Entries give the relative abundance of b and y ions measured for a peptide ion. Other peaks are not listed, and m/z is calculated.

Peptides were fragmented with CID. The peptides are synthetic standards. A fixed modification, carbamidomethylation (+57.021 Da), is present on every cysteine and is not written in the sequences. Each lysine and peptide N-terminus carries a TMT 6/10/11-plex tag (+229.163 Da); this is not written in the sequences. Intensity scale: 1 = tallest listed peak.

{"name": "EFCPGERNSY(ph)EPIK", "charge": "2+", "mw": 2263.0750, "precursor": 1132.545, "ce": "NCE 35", "mz_values": [359.213,376.276,489.360,506.281,553.269,580.284,586.413,653.806,658.334,666.312,715.455,722.855,763.365,775.321,799.893,820.386,839.842,888.369,944.911,949.429,953.442,958.485,1045.517,1105.530,1159.560,1219.573,1306.605,1315.661,1444.703,1501.725,1549.634,1598.778,1678.677,1758.808,1775.730,1888.814,1905.877], "intensity_values": [0.16,0.62,0.08,0.12,0.04,0.01,1.00,0.03,0.05,0.37,0.14,0.04,0.05,0.04,0.19,0.06,0.14,0.07,0.25,0.40,0.49,0.18,0.37,0.34,0.09,0.15,0.10,0.30,0.03,0.11,0.08,0.53,0.74,0.03,0.03,0.28,0.05], "label": ["b1","y1","y2","b2","b7²⁺","y7²⁺","y3","b9²⁺","y8²⁺","b3","y4","y9²⁺","b4","b10²⁺","y11²⁺","b5","b11²⁺","b12²⁺","b13²⁺","b6","y13²⁺","y5","y6","b7","y7","b8","b9","y8","y9","y10","b10","y11","b11","y12","b12","b13","y13"]}

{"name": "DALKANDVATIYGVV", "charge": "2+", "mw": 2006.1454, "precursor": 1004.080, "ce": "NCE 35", "mz_values": [345.197,416.234,437.239,529.318,550.324,593.845,643.379,678.898,729.422,739.924,785.964,821.477,831.985,867.496,886.576,896.006,936.504,945.540,957.613,1071.656,1186.683,1285.752,1356.789,1457.836,1570.921,1591.926,1662.963], "intensity_values": [0.09,0.02,0.01,0.03,0.01,0.23,0.15,0.16,0.40,0.05,0.35,0.03,0.03,0.49,0.52,1.00,0.05,0.95,0.07,0.03,0.09,0.05,0.05,0.01,0.03,0.02,0.06], "label": ["b1","b2","y4","b3","y5","b7²⁺","b8²⁺","b9²⁺","b10²⁺","y12²⁺","b11²⁺","y8","y14²⁺","b12²⁺","b4","b13²⁺","y9","b14²⁺","b5","b6","b7","b8","b9","b10","b11","y13","y14"]}

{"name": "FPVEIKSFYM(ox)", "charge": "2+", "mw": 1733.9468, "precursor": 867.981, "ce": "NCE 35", "mz_values": [329.117,377.239,474.291,563.217,573.360,586.876,630.392,679.865,702.402,703.926,785.458,815.486,920.475,1033.559,1162.602,1172.744,1259.776,1261.670,1358.723,1406.845], "intensity_values": [0.02,0.56,0.02,0.01,0.09,0.22,0.14,0.08,0.24,0.60,1.00,0.10,0.11,0.13,0.06,0.04,0.01,0.02,0.67,0.02], "label": ["y2","b1","b2","y4","b3","b6²⁺","b7²⁺","y9²⁺","b4","b8²⁺","b9²⁺","b5","y5","y6","y7","b6","b7","y8","y9","b8"]}

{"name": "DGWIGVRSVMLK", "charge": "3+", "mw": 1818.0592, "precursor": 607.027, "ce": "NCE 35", "mz_values": [345.197,376.276,402.219,481.805,489.360,507.290,531.339,550.806,559.849,588.298,616.392,620.400,665.861,701.382,709.431,719.469,722.403,737.942,758.403,806.501,857.472], "intensity_values": [0.21,0.33,0.04,0.04,0.29,0.23,0.04,0.06,0.06,0.23,0.08,0.31,0.15,0.19,0.08,0.15,0.17,1.00,0.27,0.31,0.13], "label": ["b1","y1","b2","y6²⁺","y2","b7²⁺","y7²⁺","b8²⁺","y8²⁺","b3","y9²⁺","y3","b10²⁺","b4","y10²⁺","y4","b11²⁺","y11²⁺","b5","y5","b6"]}

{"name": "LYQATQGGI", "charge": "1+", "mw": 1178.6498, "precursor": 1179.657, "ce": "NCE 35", "mz_values": [343.254,506.318,546.288,634.376,674.347,705.413,806.461,837.410,934.520,991.541,1048.562], "intensity_values": [0.06,0.24,0.01,0.66,0.02,0.59,0.56,0.07,1.00,0.54,0.58], "label": ["b1","b2","y6","b3","y7","b4","b5","y8","b6","b7","b8"]}

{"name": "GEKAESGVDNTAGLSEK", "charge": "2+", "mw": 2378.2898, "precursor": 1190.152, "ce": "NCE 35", "mz_values": [376.276,416.234,505.318,592.350,666.364,705.434,723.385,762.456,773.492,773.909,809.428,833.493,837.939,844.529,894.481,934.541,973.572,982.539,1002.518,1047.060,1048.584,1060.604,1117.625,1163.611,1216.694,1262.679,1319.700,1331.721,1406.732,1445.764,1535.775,1546.811,1606.812,1617.848,1674.870,1787.954,1874.986,1964.070], "intensity_values": [0.08,0.01,0.04,0.12,0.04,0.04,0.01,0.13,0.09,0.03,0.02,0.09,0.06,0.07,0.03,0.09,0.25,0.17,0.06,0.09,0.79,0.07,0.07,0.11,0.13,0.03,0.06,1.00,0.21,0.07,0.07,0.05,0.06,0.10,0.05,0.10,0.03,0.03], "label": ["y1","b2","y2","y3","b9²⁺","y4","b10²⁺","y5","b3","b11²⁺","b12²⁺","y6","b13²⁺","b4","b14²⁺","y7","b5","y15²⁺","b16²⁺","y16²⁺","y8","b6","b7","y9","b8","y10","y11","b9","y12","b10","y13","b11","y14","b12","b13","b14","b15","y15"]}

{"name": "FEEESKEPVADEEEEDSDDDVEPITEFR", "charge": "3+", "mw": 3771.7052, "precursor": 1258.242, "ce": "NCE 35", "mz_values": [377.239,451.230,506.281,552.278,553.280,604.832,635.324,669.353,717.879,762.414,764.366,767.414,802.932,851.398,860.446,891.457,924.967,989.488,990.525,1027.422,1054.010,1105.552,1118.531,1169.988,1176.044,1208.656,1218.514,1219.560,1220.579,1277.074,1334.587,1335.606,1337.699,1392.101,1422.638,1441.635,1461.664,1505.180,1506.156,1533.820,1537.665,1554.683,1569.702,1604.857,1611.225,1634.223,1661.749,1666.708,1698.744,1719.884,1726.270,1795.750,1799.804,1924.793], "intensity_values": [0.02,0.02,0.08,0.05,0.01,0.05,0.09,0.27,0.09,0.52,0.13,0.21,0.13,0.04,1.00,0.15,0.19,0.17,0.51,0.02,0.26,0.32,0.27,0.04,0.64,0.06,0.03,0.03,0.31,0.32,0.54,0.20,0.18,0.68,0.48,0.26,0.04,0.13,0.75,0.05,0.10,0.02,0.07,0.03,0.16,0.09,0.01,0.09,0.03,0.06,0.13,0.08,0.07,0.03], "label": ["b1","y3","b2","y4","y9²⁺","b6²⁺","b3","b7²⁺","b8²⁺","y6","b4","b9²⁺","b10²⁺","b5","b11²⁺","y7","b12²⁺","b13²⁺","y8","y17²⁺","b14²⁺","y9","b15²⁺","y20²⁺","b16²⁺","b6","y21²⁺","b17²⁺","y10","b18²⁺","b19²⁺","y11","b7","b20²⁺","y12","b21²⁺","y23²⁺","y24²⁺","b22²⁺","b9","y13","b23²⁺","y25²⁺","b10","b24²⁺","y26²⁺","b25²⁺","y14","y27²⁺","b11","b26²⁺","y15","b27²⁺","y16"]}

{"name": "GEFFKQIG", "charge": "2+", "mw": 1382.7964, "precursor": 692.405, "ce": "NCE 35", "mz_values": [287.192,416.234,534.318,563.303,598.347,654.889,674.440,710.371,821.508,968.577,1067.629,1097.619], "intensity_values": [0.04,0.18,0.38,0.10,1.00,0.86,0.20,0.07,0.11,0.19,0.03,0.04], "label": ["b1","b2","b5²⁺","b3","b6²⁺","b7²⁺","y4","b4","y5","y6","b5","y7"]}